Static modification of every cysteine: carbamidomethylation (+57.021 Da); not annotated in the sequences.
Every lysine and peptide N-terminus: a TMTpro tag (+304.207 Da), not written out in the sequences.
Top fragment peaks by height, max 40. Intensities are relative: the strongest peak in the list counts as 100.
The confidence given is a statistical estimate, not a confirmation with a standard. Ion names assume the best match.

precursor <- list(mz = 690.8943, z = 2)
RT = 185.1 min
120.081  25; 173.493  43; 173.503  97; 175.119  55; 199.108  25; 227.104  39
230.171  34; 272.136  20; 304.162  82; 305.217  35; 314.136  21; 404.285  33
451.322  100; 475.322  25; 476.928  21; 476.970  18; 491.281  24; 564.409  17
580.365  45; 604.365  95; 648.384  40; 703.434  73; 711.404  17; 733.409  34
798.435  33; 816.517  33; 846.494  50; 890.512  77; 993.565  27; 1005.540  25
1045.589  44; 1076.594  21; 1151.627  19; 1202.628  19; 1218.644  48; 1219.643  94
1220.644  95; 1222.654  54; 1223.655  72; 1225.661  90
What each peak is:
175.119: y(1)
648.384: y(5)
890.512: y(7)
1005.540: y(8)
491.281: b(2)
604.365: b(3)
733.409: b(4)
846.494: b(5)
993.565: b(6)
272.136: y(2)-NH3
120.081: Imm-F
305.217: whole tag
Match: ADIELFVNR
Estimated confidence: 99%
Modifications: only the fixed ones; Molecular formula: C56[13C]7H102N14[15N]2O18; Monoisotopic mass: 1379.7734 Da; Matched intensity: 28%; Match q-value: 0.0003; Source protein: Transmembrane 9 superfamily member 2 (Tm9sf2, P58021); Protein positions: 57-65; Measured neutral mass: 1379.774 Da
Apparently also in the isolation window: VAEVLNDPESMEK (3+), giving y(1) 451.322, b(2) 475.322, y(2) 580.365, b(4) 703.434, y(3) 711.404, y(4) 798.435, b(5) 816.517, b(7) 1045.589

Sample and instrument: The sample was taken from Mus musculus. Protease: trypsin. Recorded with HCD fragmentation (instrument: Orbitrap Fusion).